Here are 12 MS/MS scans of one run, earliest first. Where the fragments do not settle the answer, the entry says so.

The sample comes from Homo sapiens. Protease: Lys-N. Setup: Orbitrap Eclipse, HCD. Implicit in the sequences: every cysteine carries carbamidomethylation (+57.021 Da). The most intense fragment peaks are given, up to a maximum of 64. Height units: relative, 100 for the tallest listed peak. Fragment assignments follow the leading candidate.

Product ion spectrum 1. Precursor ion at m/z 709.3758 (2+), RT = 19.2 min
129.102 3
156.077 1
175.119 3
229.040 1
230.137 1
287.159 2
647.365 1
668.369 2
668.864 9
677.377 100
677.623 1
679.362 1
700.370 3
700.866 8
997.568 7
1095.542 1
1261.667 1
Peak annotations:
| m/z | ion |
|---|---|
| 175.119 | y1 |
| 677.377 | parent-CH4SO++ |
| 700.370 | parent-H2O++ |
| 700.866 | parent-NH3++ |
Possible sequences:
#1 KIQASFRGHM(ox)AR, probability 0.60

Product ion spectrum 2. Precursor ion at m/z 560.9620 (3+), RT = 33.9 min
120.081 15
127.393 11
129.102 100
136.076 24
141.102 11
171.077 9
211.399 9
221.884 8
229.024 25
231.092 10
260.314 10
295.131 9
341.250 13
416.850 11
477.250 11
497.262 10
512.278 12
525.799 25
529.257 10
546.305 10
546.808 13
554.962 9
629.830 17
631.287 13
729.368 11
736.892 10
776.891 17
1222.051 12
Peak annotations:
| m/z | ion |
|---|---|
| 120.081 | imm F |
| 295.131 | y2 |
| 525.799 | y8++ |
| 554.962 | parent-H2O+++ |
| 629.830 | b11++ |
| 631.287 | b6 |
| 776.891 | y13++ |
Possible sequences:
#1 KCGGIDKRTIEKFE, probability 0.90
Elemental formula: C72H121N21O23S
Intensity explained: 24%
Backbone bonds with an ion: 4 of 13

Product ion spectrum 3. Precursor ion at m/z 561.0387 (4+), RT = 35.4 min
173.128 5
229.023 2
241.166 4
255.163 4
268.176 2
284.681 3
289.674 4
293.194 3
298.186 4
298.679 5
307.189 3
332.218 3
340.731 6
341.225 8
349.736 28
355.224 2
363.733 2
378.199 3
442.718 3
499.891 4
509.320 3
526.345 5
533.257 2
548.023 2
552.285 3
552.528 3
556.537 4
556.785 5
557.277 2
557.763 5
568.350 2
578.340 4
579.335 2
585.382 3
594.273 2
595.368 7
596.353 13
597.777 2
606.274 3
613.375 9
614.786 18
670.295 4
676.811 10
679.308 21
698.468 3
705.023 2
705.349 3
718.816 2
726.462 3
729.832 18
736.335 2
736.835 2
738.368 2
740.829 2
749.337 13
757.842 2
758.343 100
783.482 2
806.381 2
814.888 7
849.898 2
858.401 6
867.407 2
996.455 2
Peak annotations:
| m/z | ion |
|---|---|
| 255.163 | b4-NH3++ |
| 268.176 | b2-NH3 |
| 298.186 | b5-H2O++ |
| 298.679 | b5-NH3++ |
| 307.189 | b5++ |
| 355.224 | b6-NH3++ |
| 363.733 | b6++ |
| 378.199 | y5++ |
| 442.718 | y6++ |
| 509.320 | b4-NH3 |
| 526.345 | b4 |
| 556.537 | parent-H2O++++ |
| 556.785 | parent-NH3++++ |
| 557.763 | y8++ |
| 585.382 | a5 |
| 595.368 | b5-H2O |
| 596.353 | b5-NH3 |
| 606.274 | y9-NH3++ |
| 613.375 | b5 |
| 614.786 | y9++ |
| 679.308 | y10++ |
| 698.468 | a6 |
| 705.023 | y17+++ |
| 726.462 | b6 |
| 729.832 | y11++ |
| 738.368 | y5-NH3 |
| 749.337 | y12-H2O++ |
| 758.343 | y12++ |
| 783.482 | b7 |
| 814.888 | y13++ |
| 858.401 | y14++ |
| 867.407 | y6-NH3 |
| 996.455 | y7-NH3 |
Possible sequences:
#1 KRLQSIGTENTEENRRFY, probability 0.90
Elemental formula: C95H153N31O32
Intensity explained: 70%
Backbone bonds with an ion: 10 of 17

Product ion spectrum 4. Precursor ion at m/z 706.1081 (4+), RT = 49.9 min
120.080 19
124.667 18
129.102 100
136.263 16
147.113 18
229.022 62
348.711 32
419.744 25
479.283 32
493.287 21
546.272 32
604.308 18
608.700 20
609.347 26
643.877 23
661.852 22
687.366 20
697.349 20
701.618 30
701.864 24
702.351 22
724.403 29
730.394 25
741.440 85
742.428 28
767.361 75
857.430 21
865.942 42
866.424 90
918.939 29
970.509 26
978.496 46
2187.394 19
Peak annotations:
| m/z | ion |
|---|---|
| 120.080 | imm F |
| 129.102 | y1-H2O |
| 147.113 | y1 |
| 419.744 | b8++ |
| 493.287 | b9++ |
| 546.272 | y9++ |
| 701.618 | parent-H2O++++ |
| 701.864 | parent-NH3++++ |
| 724.403 | b7-NH3 |
| 741.440 | b7 |
| 767.361 | y6 |
| 857.430 | b16-NH3++ |
| 865.942 | b16++ |
| 866.424 | y7 |
| 918.939 | y16++ |
| 978.496 | b18++ |
Possible sequences:
#1 KSRVVGNPFDSKTEQGPQVDETQFK, probability 0.90
Elemental formula: C122H193N35O42
Intensity explained: 62%
Backbone bonds with an ion: 7 of 24

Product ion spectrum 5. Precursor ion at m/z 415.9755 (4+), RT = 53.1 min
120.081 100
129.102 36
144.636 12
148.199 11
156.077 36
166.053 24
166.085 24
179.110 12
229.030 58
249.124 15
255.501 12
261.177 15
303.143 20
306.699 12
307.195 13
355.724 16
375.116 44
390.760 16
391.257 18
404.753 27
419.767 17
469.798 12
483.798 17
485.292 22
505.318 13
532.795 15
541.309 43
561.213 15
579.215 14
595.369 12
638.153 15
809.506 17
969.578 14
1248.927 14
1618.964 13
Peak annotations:
| m/z | ion |
|---|---|
| 120.081 | imm F |
| 156.077 | y1 |
| 303.143 | y2 |
| 307.195 | b5++ |
| 485.292 | b9++ |
| 561.213 | y4-H2O |
| 579.215 | y4 |
| 595.369 | b5-H2O |
| 969.578 | b9 |
Possible sequences:
#1 KNIRTVVTGIEM(ox)FH, probability 0.90
Elemental formula: C73H121N21O21S
Intensity explained: 32%
Backbone bonds with an ion: 5 of 13

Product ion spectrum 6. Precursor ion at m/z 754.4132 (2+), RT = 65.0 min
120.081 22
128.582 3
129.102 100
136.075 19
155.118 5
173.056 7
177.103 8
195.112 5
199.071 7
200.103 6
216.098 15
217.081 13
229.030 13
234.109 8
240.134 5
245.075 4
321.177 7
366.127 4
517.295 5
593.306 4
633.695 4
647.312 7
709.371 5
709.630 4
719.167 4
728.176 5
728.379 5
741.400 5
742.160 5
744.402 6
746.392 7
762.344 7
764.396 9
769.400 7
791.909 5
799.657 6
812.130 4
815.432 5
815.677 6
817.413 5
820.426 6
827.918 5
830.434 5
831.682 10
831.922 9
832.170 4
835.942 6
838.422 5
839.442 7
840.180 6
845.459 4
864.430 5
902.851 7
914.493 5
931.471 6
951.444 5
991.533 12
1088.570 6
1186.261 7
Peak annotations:
| m/z | ion |
|---|---|
| 136.075 | imm Y |
| 321.177 | y3 |
| 517.295 | y5 |
| 647.312 | b5-H2O |
| 746.392 | b6-H2O |
| 764.396 | b6 |
| 991.533 | b8 |
| 1088.570 | b9 |
Possible sequences:
#1 KLEMYVLNPVKSS, probability 0.90
Elemental formula: C68H114N16O20S
Intensity explained: 15%
Backbone bonds with an ion: 4 of 12

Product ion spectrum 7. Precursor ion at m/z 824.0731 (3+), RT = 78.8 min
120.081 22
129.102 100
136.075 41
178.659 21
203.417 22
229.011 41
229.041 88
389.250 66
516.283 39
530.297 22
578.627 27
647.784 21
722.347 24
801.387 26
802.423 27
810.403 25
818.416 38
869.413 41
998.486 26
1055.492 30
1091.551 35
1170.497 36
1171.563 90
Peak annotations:
| m/z | ion |
|---|---|
| 120.081 | imm F |
| 389.250 | y3 |
| 722.347 | y6 |
| 801.387 | b14++ |
| 869.413 | y7 |
| 998.486 | y17++ |
| 1055.492 | y9 |
| 1091.551 | y19++ |
| 1170.497 | y10 |
| 1171.563 | y20++ |
Possible sequences:
#1 KCSVIRDSLLQDGEFSMDLRT, probability 0.90
Elemental formula: C103H172N30O36S2
Intensity explained: 44%
Backbone bonds with an ion: 8 of 20

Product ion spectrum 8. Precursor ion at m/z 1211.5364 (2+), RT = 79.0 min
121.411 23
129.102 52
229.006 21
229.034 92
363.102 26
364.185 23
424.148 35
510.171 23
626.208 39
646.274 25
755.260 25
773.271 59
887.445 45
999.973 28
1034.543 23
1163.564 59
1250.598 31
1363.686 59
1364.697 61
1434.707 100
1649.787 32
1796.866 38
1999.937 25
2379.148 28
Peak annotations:
| m/z | ion |
|---|---|
| 424.148 | y4 |
| 626.208 | y6 |
| 755.260 | y7-H2O |
| 773.271 | y7 |
| 887.445 | b8 |
| 999.973 | b18++ |
| 1163.564 | b10 |
| 1250.598 | b11 |
| 1363.686 | b12 |
| 1364.697 | b12 M+1 |
| 1434.707 | b13 |
| 1649.787 | b15 |
| 1796.866 | b16 |
Possible sequences:
#1 KIKSGEEDFESLASQFSDCSSA, probability 0.90
Elemental formula: C101H156N26O41S
Intensity explained: 63%
Backbone bonds with an ion: 8 of 21

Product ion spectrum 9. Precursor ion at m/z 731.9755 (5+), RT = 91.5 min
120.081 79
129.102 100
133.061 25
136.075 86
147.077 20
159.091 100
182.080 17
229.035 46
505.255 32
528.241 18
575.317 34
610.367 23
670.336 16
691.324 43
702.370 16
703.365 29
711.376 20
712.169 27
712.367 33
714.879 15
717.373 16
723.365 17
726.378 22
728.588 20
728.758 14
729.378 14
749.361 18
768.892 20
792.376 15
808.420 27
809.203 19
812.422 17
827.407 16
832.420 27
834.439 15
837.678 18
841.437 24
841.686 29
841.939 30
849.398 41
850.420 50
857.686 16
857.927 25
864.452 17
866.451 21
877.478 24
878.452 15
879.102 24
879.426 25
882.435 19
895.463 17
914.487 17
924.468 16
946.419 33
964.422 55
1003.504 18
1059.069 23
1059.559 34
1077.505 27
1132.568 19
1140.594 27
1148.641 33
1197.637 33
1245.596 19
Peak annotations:
| m/z | ion |
|---|---|
| 136.075 | imm Y |
| 159.091 | imm W |
| 505.255 | y4 |
| 691.324 | y6 |
| 792.376 | y7 |
| 849.398 | y8 |
| 946.419 | y9-H2O |
| 964.422 | y9 |
| 1059.069 | b19++ |
| 1077.505 | y10 |
| 1140.594 | b20++ |
| 1148.641 | b10 |
| 1245.596 | y22-H2O++ |
Possible sequences:
#1 KGIKQVYMSLPQGEKVQAMYIWIDGTGEGLRC, probability 0.90
Elemental formula: C162H259N43O47S3
Intensity explained: 30%
Backbone bonds with an ion: 9 of 31

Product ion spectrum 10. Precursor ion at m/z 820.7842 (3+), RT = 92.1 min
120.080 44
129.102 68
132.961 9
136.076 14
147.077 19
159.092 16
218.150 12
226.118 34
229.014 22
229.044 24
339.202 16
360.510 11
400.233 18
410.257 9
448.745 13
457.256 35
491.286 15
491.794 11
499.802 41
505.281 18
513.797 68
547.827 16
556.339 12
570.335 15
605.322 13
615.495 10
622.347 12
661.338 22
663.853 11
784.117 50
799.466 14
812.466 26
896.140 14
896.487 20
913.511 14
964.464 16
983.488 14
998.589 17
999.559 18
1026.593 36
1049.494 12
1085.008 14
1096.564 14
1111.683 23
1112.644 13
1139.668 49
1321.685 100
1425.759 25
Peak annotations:
| m/z | ion |
|---|---|
| 136.076 | imm Y |
| 159.092 | imm W |
| 226.118 | int. PQ |
| 339.202 | int. IPQ |
| 400.233 | b7++ |
| 448.745 | b8-NH3++ |
| 457.256 | b8++ |
| 505.281 | b9-NH3++ |
| 513.797 | b9++ |
| 570.335 | b10++ |
| 661.338 | y11++ |
| 799.466 | b7 |
| 896.487 | b8-NH3 |
| 913.511 | b8 |
| 983.488 | y8 |
| 998.589 | a9 |
| 1026.593 | b9 |
| 1096.564 | y9 |
| 1111.683 | a10 |
| 1139.668 | b10 |
| 1321.685 | y11 |
Possible sequences:
#1 KRLAACVNLIPQITSIYEWKG, probability 0.90
Elemental formula: C112H182N30O30S
Intensity explained: 51%
Backbone bonds with an ion: 6 of 20

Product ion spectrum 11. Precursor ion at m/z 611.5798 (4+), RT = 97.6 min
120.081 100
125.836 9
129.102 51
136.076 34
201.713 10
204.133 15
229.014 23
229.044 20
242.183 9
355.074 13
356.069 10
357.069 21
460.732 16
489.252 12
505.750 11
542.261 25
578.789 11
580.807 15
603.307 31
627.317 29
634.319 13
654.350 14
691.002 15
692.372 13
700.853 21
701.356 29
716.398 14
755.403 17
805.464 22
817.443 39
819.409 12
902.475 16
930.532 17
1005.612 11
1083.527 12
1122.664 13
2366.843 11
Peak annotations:
| m/z | ion |
|---|---|
| 120.081 | imm F |
| 136.076 | imm Y |
| 204.133 | y2 |
| 460.732 | b8++ |
| 542.261 | b9++ |
| 603.307 | y6 |
| 627.317 | b11++ |
| 700.853 | b12++ |
| 701.356 | b12++ M+1 |
| 716.398 | y7 |
| 817.443 | y8 |
| 930.532 | y9 |
| 1083.527 | b9 |
Possible sequences:
#1 KRSQAYADYIGFILTLNEGVKG, probability 0.90
Elemental formula: C111H175N29O33
Intensity explained: 51%
Backbone bonds with an ion: 9 of 21

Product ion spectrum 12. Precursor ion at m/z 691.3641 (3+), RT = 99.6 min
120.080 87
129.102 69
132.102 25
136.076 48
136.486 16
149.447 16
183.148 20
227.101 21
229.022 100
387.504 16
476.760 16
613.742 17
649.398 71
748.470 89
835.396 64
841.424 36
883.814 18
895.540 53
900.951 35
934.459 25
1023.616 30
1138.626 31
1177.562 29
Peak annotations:
| m/z | ion |
|---|---|
| 120.080 | imm F |
| 132.102 | y1 |
| 136.076 | imm Y |
| 649.398 | y5 |
| 748.470 | y6 |
| 835.396 | b8 |
| 841.424 | y15++ |
| 895.540 | y7 |
| 934.459 | b9 |
| 1023.616 | y8 |
| 1138.626 | y9 |
| 1177.562 | b11 |
Possible sequences:
#1 KVYEGGSNVDQFVTRFLL, probability 0.90
Elemental formula: C95H146N24O28
Intensity explained: 63%
Backbone bonds with an ion: 8 of 17